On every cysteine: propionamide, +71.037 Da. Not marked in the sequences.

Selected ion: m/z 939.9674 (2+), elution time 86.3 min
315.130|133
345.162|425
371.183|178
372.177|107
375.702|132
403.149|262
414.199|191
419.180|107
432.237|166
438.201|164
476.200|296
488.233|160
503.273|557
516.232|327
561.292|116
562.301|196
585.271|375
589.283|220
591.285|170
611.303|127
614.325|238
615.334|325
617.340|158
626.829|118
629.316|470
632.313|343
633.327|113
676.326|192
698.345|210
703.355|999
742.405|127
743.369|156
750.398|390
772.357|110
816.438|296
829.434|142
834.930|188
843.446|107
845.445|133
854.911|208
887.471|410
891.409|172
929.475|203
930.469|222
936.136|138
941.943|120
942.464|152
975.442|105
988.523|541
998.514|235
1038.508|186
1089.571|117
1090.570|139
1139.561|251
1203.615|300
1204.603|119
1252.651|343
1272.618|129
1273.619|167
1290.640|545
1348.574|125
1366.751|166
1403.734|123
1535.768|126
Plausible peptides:
- AVCMLSNTTAIAEAWAR - 99%
PTMs: only the fixed ones | Formula: C80H131N23O25S2 | Precursor error: +4.0 ppm | Explained intensity: 45% | Backbone bonds with an ion: 13 of 16 | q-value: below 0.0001 | Observed mass: 1877.920 Da
What each peak is:
345.162 → b3
419.180 → int CML
432.237 → y3
476.200 → b4
503.273 → y4
561.292 → a5
589.283 → b5
632.313 → y5
676.326 → b6
703.355 → y6
772.357 → b7-18
816.438 → y7
854.911 → y15(2+)
887.471 → y8
891.409 → b8
988.523 → y9
1089.571 → y10
1090.570 → y10 iso1
1203.615 → y11
1273.619 → y12-17
1290.640 → y12
1403.734 → y13

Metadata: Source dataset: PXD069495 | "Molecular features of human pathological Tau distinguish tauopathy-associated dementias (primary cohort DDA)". The sample was sourced from Homo sapiens. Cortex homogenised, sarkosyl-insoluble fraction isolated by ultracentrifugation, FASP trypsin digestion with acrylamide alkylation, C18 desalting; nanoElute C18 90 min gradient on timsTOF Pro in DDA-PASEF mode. Sample details: material: cerebral cortex; clinical group: Alzheimer disease; extract: sarkosyl-insoluble fraction. Cleavage enzyme: trypsin. Acquisition was done on timsTOF Pro.